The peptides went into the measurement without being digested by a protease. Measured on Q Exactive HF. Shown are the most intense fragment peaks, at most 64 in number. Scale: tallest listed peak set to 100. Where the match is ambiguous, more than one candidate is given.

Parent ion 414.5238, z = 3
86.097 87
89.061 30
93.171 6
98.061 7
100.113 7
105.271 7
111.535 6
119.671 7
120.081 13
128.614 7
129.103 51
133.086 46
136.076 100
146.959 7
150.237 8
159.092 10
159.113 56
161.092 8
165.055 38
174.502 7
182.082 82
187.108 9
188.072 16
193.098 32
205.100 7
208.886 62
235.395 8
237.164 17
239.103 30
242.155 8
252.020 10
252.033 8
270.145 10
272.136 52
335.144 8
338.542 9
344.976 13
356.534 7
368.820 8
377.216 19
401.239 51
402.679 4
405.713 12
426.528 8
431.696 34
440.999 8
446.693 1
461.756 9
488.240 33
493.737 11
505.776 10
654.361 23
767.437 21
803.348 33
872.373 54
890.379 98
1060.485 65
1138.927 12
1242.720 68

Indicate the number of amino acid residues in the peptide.
It has 10 residues.

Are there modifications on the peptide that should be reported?
No, nothing to report.

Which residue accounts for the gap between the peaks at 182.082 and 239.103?
The interval measures 57.021 and matches glycine (G), residue mass 57.021.

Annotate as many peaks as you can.
L/I immonium 86.097; Y immonium 136.076; y1 182.082; y2 239.103; b4++ 272.136; b6 803.348; b7-H2O 872.373; b7 890.379; b9 1060.485

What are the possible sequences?
RRDDMESLGY
Match confidence: 0.99

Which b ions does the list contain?
b4, b6, b7 and b9.

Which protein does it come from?
Casein kinase I isoform alpha-like (CSNK1A1L, Q8N752), residues 200 to 209; the same sequence is also encoded elsewhere (other genes: 1).